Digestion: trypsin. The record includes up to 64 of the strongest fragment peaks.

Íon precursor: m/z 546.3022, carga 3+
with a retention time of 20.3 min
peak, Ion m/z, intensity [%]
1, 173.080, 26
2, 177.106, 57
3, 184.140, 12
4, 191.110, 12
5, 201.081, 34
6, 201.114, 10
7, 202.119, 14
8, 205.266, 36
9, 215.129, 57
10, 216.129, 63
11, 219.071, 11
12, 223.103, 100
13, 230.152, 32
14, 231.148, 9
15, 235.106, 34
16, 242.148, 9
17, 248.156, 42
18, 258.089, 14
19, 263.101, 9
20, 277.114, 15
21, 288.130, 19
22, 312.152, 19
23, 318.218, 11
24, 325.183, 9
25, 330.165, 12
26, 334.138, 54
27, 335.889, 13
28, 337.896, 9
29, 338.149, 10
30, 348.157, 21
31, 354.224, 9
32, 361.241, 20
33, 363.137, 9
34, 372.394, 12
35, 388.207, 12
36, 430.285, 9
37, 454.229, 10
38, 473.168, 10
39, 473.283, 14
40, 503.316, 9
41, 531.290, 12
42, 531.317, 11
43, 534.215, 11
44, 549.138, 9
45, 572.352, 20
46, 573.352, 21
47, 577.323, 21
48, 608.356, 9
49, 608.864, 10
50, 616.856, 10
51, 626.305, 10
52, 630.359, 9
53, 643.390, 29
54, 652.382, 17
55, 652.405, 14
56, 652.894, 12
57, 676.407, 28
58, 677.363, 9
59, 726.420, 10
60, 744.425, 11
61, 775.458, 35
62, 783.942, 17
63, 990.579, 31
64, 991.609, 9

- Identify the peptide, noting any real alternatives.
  {"ADFAEISKVVTDLTK": "99%"}

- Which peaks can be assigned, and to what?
  230.152: y(2)-H2O | 248.156: y(2) | 312.152: int. EIS-H2O | 330.165: int. EIS | 334.138: b(3) | 361.241: y(3) | 534.215: b(5) | 577.323: y(5) | 608.356: y(11)-NH3^2 | 608.864: y(11)-NH3^2 M+1 | 616.856: y(11)^2 | 652.382: y(12)^2 | 775.458: y(7) | 990.579: y(9)